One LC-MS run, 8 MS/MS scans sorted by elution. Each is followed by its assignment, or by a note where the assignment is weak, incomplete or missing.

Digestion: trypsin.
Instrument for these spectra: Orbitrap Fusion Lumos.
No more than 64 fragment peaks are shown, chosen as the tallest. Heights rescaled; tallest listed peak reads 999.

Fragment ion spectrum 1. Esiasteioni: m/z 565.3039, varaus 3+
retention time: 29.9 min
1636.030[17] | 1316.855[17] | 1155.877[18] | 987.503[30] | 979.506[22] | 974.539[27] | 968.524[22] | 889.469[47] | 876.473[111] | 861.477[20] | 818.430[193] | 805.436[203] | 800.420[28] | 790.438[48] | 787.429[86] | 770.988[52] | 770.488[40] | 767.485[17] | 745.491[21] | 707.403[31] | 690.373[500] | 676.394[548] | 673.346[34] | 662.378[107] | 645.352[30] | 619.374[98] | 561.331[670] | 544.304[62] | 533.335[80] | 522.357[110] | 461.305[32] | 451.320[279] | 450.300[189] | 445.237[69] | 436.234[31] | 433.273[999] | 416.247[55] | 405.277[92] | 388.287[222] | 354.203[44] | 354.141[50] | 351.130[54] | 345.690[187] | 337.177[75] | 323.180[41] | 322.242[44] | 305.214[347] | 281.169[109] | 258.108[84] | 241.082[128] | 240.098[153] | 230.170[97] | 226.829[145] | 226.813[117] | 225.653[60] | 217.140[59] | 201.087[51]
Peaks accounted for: 451.320: y1+ +K[TMTpro]; 522.357: y2+ +A; 619.374: y3+ +N[Ammonia-loss]; 676.394: y4+ +G; 805.436: y5+ +E; 876.473: y6+ +A; 433.273: b1+ +[TMTpro]-Q; 561.331: b2+ +Q; 690.373: b3+ +E; 818.430: b4+ +Q; 889.469: b5+ +A; 787.429: y5-H2O+; 987.503: y7-NH3+; 544.304: b2-NH3+; 673.346: b3-NH3+; 800.420: b4-H2O+; 405.277: a1+; 533.335: a2+; 662.378: a3+; 790.438: a4+; 861.477: a5+; 201.087: AE internal; 240.098: QE-H2O internal; 258.108: QE internal; 305.214: intact tag
Rank 1: [TMTpro]-QQEQAEGN[Ammonia-loss]AK[TMTpro], 75% / something unlisted, 25%
Precursor neutral mass: 1692.890 Da

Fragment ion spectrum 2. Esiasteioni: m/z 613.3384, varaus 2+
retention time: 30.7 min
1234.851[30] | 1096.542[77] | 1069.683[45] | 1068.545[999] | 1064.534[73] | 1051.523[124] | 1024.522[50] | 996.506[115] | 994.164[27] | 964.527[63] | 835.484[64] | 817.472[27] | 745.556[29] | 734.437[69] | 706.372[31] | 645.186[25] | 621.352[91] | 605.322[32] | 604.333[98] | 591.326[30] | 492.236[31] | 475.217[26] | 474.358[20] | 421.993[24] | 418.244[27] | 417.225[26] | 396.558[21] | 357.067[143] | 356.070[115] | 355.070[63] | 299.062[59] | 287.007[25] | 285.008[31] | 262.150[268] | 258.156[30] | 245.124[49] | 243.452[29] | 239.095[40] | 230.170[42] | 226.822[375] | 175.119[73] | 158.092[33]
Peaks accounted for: 175.119: y1+ +R; 262.150: y2+ +S; 492.236: y4+ +TQ[Deamidated]; 605.322: y5+ +I; 706.372: y6+ +T; 621.352: b3+ +[TMTpro]-SQT; 734.437: b4+ +I; 835.484: b5+ +T; 964.527: b6+ +Q[Deamidated]; 158.092: y1-NH3+; 245.124: y2-NH3+; 475.217: y4-NH3+; 817.472: b5-H2O+; 604.333: parent-H2O++
Rank 1: [TMTpro]-SQTITQ[Deamidated]SR, 99%
Modifications: a TMTpro tag on the N-terminus and deamidation on Q6; Monoisotopic mass: 1224.6635 Da; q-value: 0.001; Precursor neutral mass: 1224.662 Da

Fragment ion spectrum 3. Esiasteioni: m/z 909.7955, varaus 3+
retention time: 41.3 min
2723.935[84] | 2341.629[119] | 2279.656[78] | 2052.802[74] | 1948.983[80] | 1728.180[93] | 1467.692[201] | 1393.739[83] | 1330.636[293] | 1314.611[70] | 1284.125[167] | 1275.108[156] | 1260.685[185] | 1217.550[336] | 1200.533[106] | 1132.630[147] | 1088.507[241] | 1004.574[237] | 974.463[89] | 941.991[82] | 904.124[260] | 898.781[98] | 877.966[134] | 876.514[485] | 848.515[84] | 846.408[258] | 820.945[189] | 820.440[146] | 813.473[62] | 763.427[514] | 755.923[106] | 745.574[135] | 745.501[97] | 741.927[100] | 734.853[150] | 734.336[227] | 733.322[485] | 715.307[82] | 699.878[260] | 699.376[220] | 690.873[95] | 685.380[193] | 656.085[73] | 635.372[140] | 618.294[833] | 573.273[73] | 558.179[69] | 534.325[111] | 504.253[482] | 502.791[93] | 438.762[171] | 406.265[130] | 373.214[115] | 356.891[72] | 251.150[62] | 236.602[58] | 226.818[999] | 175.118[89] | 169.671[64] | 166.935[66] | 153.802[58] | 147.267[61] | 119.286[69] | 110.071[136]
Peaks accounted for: 175.118: y1+ +R; 504.253: y4+ +NSQ; 618.294: y5+ +N; 733.322: y6+ +N[Deamidated]; 846.408: y7+ +I; 974.463: y8+ +Q; 1088.507: y9+ +N; 1217.550: y10+ +E; 1330.636: y11+ +L; 1467.692: y12+ +H; 406.265: b1+ +[TMTpro]-T; 534.325: b2+ +Q; 635.372: b3+ +T; 763.427: b4+ +Q; 876.514: b5+ +L; 1004.574: b6+ +Q; 1132.630: b7+ +Q; 1260.685: b8+ +Q; 699.376: b9++ +H; 755.923: b10++ +L; 820.440: b11++ +E; 715.307: y6-H2O+; 1200.533: y10-NH3+; 848.515: a5+; 904.124: parent-NH3+++; 251.150: HL internal; 110.071: imm(H); 699.878: b9++ isotope; 820.945: b11++ isotope
Rank 1: [TMTpro]-TQTQLQQQHLENQIN[Deamidated]NNSQR, 85% / [TMTpro]-TQTQLQQQHLENQINN[Deamidated]NSQR, 10%
Localization is not certain.
Modifications: a TMTpro tag on the N-terminus and deamidation on N15; Monoisotopic mass: 2726.3657 Da; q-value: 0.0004; Precursor neutral mass: 2726.365 Da

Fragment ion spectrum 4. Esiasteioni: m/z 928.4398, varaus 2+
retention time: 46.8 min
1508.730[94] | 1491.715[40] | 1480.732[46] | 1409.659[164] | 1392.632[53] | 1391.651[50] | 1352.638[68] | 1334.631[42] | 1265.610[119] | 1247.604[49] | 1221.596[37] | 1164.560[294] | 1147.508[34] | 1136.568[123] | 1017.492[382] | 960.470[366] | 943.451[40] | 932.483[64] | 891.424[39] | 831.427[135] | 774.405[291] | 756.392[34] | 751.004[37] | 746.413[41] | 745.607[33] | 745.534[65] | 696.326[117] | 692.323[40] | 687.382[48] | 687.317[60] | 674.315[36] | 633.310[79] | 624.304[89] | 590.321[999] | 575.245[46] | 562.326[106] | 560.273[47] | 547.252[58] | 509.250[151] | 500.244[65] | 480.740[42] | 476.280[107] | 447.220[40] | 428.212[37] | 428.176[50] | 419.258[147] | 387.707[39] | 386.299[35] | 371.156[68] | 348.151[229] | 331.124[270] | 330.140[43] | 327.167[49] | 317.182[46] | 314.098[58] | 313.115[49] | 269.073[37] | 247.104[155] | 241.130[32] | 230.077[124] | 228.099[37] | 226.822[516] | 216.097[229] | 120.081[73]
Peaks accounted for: 247.104: y2+ +NN; 348.151: y3+ +T; 447.220: y4+ +V; 692.323: y7+ +TSG; 419.258: b1+ +[TMTpro]-N; 476.280: b2+ +G; 590.321: b3+ +N; 774.405: b5+ +PS; 831.427: b6+ +G; 960.470: b7+ +E; 1017.492: b8+ +G; 1164.560: b9+ +F; 1265.610: b10+ +T; 1352.638: b11+ +S; 1409.659: b12+ +G; 1508.730: b13+ +V; 230.077: y2-NH3+; 330.140: y3-H2O+; 331.124: y3-NH3+; 674.315: y7-H2O+; 756.392: b5-H2O+; 943.451: b7-NH3+; 1247.604: b10-H2O+; 1334.631: b11-H2O+; 1391.651: b12-H2O+; 1392.632: b12-NH3+; 1491.715: b13-NH3+; 562.326: a3+; 746.413: a5+; 1136.568: a9+; 1480.732: a13+; 216.097: TN internal; 371.156: PSGE internal; 428.176: PSGEG internal; 575.245: PSGEGF internal; 120.081: imm(F)
Rank 1: [TMTpro]-NGNPSGEGFTSGVTNN, 99%
Modifications: a TMTpro tag on the N-terminus; Monoisotopic mass: 1854.8669 Da; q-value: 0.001; Precursor neutral mass: 1854.865 Da

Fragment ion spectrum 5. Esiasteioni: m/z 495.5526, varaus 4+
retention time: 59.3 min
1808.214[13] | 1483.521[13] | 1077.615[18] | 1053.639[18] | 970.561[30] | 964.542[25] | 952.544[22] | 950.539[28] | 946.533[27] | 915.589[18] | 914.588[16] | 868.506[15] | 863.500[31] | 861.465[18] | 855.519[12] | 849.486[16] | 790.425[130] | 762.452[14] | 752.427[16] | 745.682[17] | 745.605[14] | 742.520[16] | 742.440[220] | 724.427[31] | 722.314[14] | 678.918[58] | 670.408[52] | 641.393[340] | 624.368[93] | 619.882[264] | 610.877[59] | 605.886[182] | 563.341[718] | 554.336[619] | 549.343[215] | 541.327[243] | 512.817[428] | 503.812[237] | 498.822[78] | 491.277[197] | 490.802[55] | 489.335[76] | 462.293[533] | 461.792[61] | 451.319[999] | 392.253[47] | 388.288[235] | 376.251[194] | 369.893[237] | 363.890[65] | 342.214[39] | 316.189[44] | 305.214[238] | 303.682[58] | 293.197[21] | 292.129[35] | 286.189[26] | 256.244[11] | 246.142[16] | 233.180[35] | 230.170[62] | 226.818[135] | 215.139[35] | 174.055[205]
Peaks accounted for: 451.319: y1+ +K[TMTpro]; 376.251: b1+ +[TMTpro]-A; 491.277: b2+ +D; 462.293: b3++ +K[TMTpro]; 512.817: b4++ +T; 563.341: b5++ +T; 619.882: b6++ +L; 670.408: b7++ +T; 503.812: b4-H2O++; 554.336: b5-H2O++; 610.877: b6-H2O++; 215.139: TL internal; 305.214: intact tag
Rank 1: [TMTpro]-ADK[TMTpro]TTLTWK[TMTpro] at M+3, 90%
Modifications: a TMTpro tag on the N-terminus, a TMTpro tag on K3 and a TMTpro tag on K9; Monoisotopic mass: 1975.1924 Da; Precursor neutral mass: 1978.181 Da (M+3 peak)

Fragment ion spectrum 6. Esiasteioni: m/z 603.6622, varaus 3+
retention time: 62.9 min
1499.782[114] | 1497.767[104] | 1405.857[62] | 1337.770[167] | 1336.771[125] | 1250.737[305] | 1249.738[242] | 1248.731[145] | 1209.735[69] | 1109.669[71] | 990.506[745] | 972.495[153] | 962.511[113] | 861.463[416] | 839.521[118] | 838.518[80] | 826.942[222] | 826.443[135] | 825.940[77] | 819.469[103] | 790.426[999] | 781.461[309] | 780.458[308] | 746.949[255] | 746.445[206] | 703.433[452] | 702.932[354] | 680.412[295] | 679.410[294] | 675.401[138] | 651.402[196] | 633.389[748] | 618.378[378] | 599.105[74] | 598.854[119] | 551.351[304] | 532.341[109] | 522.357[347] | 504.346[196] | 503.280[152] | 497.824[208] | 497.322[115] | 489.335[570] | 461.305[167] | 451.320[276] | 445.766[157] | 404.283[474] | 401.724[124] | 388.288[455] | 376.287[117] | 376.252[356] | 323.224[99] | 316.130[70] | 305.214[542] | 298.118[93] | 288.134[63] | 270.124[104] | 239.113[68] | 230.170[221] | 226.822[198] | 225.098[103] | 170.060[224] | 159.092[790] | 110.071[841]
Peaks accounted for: 451.320: y1+ +K[TMTpro]; 522.357: y2+ +A; 633.389: y3+ +E[Dehydrated]; 819.469: y4+ +W; 376.252: b1+ +[TMTpro]-A; 489.335: b2+ +L; 618.378: b3+ +E; 675.401: b4+ +G; 790.426: b5+ +D; 861.463: b6+ +A; 990.506: b7+ +E; 504.346: y2-H2O+; 401.724: y4-NH3++; 972.495: b7-H2O+; 962.511: a7+; 159.092: imm(W); 305.214: intact tag
Rank 1: [TMTpro]-ALEGDAEWE[Dehydrated]AK[TMTpro], 75% / [TMTpro]-ALEGDAE[Dehydrated]WEAK[TMTpro], 10% / something unlisted, 15%
Localization is not certain.
Precursor neutral mass: 1807.965 Da

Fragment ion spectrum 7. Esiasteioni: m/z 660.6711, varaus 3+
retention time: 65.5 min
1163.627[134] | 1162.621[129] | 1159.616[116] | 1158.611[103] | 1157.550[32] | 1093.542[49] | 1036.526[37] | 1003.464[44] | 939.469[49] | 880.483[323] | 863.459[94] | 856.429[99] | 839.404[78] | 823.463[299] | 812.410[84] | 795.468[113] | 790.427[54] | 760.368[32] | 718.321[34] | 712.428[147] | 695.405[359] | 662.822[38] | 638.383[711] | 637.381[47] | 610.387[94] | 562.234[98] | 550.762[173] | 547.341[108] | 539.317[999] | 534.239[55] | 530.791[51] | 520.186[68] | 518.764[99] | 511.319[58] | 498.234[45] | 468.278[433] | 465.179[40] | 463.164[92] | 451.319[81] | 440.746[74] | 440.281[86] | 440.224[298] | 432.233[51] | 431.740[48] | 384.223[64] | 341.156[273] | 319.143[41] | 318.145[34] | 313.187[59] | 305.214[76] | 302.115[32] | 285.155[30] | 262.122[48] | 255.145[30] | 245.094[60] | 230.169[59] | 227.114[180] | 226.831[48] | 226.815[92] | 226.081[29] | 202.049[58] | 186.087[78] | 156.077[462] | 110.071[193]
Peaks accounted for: 156.077: y1+ +H; 227.114: y2+ +A; 341.156: y3+ +N; 440.224: y4+ +V; 856.429: y7+ +W[Dioxidation]VV; 1003.464: y8+ +M[Oxidation]; 550.762: y9++ +P; 1157.550: y10+ +G; 468.278: b1+ +[TMTpro]-Y; 539.317: b2+ +A; 638.383: b3+ +V; 695.405: b4+ +G; 823.463: b5+ +Q; 880.483: b6+ +G; 839.404: y7-NH3+; 939.469: y8-CH4SO+; 1036.526: y9-CH4SO+; 518.764: y9-CH4SO++; 1093.542: y10-CH4SO+; 863.459: b6-NH3+; 440.281: a1+; 511.319: a2+; 610.387: a3+; 795.468: a5+; 186.087: GQ internal; 245.094: PM[Oxidation] internal; 285.155: VGQ internal; 302.115: GPM[Oxidation] internal; 313.187: VVN internal; 318.145: W[Dioxidation]V internal; 384.223: VVNA internal; 463.164: PM[Oxidation]W[Dioxidation] internal; 465.179: M[Oxidation]W[Dioxidation]V internal; 520.186: GPM[Oxidation]W[Dioxidation] internal; 562.234: PM[Oxidation]W[Dioxidation]V internal; 760.368: PM[Oxidation]W[Dioxidation]VVV internal; 110.071: imm(H); 305.214: intact tag
Rank 1: [TMTpro]-YAVGQGPM[Oxidation]W[Dioxidation]VVVNAH, 85% / something unlisted, 15%
Modifications: a TMTpro tag on the N-terminus, oxidation on M8 and dioxidation on W9; Monoisotopic mass: 1978.9896 Da; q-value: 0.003; Precursor neutral mass: 1978.991 Da

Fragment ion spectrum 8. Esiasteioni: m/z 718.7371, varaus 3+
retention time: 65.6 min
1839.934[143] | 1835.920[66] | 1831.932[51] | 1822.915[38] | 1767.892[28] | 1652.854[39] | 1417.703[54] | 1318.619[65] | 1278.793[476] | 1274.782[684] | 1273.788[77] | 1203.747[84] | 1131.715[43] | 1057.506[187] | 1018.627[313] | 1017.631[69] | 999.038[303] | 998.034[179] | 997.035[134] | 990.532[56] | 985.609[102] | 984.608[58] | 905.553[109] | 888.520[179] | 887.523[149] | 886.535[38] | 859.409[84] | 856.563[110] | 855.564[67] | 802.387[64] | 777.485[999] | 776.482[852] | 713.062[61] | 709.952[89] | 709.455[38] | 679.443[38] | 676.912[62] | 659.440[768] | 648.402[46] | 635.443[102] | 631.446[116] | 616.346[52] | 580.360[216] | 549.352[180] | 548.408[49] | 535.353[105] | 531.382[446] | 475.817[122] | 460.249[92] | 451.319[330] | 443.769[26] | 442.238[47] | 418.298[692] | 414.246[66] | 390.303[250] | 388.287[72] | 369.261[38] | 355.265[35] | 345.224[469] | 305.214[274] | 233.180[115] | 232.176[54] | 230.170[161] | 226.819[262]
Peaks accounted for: 345.224: y3+ +GLR; 460.249: y4+ +N[Deamidated]; 802.387: y7+ +PMN; 859.409: y8+ +G; 1057.506: y10+ +PT; 1318.619: y12+ +NF; 369.261: b1++ +[TMTpro]-K[TMTpro]; 475.817: b3++ +VN; 549.352: b4++ +F; 648.402: b6++ +PT; 676.912: b7++ +G; 442.238: y4-H2O+; 713.062: parent-NH3+++; 305.214: intact tag
Rank 1: [TMTpro]-K[TMTpro]VNFPTGPMNN[Deamidated]GLR, 98%
Modifications: a TMTpro tag on the N-terminus, a TMTpro tag on K1 and deamidation on N11; Monoisotopic mass: 2153.1912 Da; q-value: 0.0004; Precursor neutral mass: 2153.189 Da